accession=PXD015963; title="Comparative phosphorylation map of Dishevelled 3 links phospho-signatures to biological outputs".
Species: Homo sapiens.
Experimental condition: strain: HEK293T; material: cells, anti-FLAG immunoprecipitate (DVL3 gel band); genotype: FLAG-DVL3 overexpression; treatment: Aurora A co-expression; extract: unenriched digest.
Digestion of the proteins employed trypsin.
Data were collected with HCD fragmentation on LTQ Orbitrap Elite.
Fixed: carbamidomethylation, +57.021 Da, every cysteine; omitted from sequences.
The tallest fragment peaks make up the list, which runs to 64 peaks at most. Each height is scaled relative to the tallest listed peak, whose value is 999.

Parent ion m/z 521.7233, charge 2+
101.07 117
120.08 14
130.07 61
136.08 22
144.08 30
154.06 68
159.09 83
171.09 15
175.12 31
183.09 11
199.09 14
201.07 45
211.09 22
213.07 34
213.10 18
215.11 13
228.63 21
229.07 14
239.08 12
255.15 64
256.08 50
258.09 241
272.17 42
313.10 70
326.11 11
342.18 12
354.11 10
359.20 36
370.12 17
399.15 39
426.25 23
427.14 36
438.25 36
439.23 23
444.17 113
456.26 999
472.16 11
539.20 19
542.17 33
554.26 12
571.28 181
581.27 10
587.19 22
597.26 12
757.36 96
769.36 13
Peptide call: SSHCDPSPR
Reliability: tentative
Competing matches: SSHCDSPPR [doubtful]
Peak identities (top candidate):
- y4, 456.26
- y5, 571.28
- a4, 444.17
- y2-NH3, 255.15
- y2, 272.17
- y4-H2O, 438.25
- y3, 359.20
- y1, 175.12
- y4-NH3, 439.23
- b5, 587.19
- y4++, 228.63
- y3-NH3, 342.18
- y5-NH3, 554.26
- b4, 472.16